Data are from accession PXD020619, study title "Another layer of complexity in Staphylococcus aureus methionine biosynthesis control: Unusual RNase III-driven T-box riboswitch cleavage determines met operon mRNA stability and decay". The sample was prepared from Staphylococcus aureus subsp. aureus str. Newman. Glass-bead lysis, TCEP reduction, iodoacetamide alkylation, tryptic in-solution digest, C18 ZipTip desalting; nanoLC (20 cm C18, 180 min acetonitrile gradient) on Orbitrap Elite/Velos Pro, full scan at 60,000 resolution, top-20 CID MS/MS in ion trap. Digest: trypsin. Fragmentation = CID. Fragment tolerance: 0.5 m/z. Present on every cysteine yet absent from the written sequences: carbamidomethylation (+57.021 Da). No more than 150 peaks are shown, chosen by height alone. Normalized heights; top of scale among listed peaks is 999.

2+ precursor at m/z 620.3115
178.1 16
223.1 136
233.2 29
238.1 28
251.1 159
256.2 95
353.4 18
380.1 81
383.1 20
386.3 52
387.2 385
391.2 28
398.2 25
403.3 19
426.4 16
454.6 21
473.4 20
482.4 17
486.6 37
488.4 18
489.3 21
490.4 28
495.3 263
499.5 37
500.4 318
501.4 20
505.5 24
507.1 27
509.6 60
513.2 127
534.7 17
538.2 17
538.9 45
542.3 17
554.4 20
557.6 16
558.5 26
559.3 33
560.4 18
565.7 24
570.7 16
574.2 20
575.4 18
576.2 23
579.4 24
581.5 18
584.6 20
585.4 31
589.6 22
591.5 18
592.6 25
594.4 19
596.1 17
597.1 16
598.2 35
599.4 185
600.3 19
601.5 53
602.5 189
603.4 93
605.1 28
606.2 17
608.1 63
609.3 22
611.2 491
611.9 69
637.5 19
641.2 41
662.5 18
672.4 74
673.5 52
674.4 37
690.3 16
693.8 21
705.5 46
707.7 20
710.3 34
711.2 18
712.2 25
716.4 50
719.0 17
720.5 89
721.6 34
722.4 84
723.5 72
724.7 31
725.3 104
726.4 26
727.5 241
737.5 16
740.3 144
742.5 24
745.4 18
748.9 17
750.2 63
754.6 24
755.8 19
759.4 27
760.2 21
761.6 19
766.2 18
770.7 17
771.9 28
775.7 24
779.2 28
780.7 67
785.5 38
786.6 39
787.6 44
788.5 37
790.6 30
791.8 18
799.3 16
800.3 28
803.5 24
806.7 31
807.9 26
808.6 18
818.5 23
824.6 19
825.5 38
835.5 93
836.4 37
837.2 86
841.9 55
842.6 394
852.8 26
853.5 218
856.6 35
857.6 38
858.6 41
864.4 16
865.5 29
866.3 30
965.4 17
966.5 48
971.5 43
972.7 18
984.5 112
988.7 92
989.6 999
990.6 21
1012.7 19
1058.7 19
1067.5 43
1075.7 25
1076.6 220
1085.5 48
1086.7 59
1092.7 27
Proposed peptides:
* YSFDQVIMTK(+8), 99%
Elemental formula: C50[13C]6H86N10[15N]2O17S; Theoretical neutral mass: 1238.6097 Da; Precursor error: -1.0 ppm; Backbone bonds with an ion: 9 of 9; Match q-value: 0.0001; Source protein: Probable malate:quinone oxidoreductase 2 (mqo2, P65424); Location: 361-370; Species: Staphylococcus aureus
Annotation: 256.2 -> y2 | 387.2 -> y3 | 500.4 -> y4 | 599.4 -> y5 | 727.5 -> y6 | 842.6 -> y7 | 989.6 -> y8 | 1076.6 -> y9 | 251.1 -> b2 | 398.2 -> b3 | 513.2 -> b4 | 641.2 -> b5 | 740.3 -> b6 | 853.5 -> b7 | 984.5 -> b8 | 1085.5 -> b9 | 971.5 -> y8-H2O | 233.2 -> b2-H2O | 380.1 -> b3-H2O | 722.4 -> b6-H2O | 835.5 -> b7-H2O | 966.5 -> b8-H2O | 223.1 -> a2 | 495.3 -> b4-H2O or y8++ | 611.2 -> p-H2O++ | 501.4 -> y4 iso1 | 600.3 -> y5 iso1 | 972.7 -> y8-H2O iso1 | 990.6 -> y8 iso1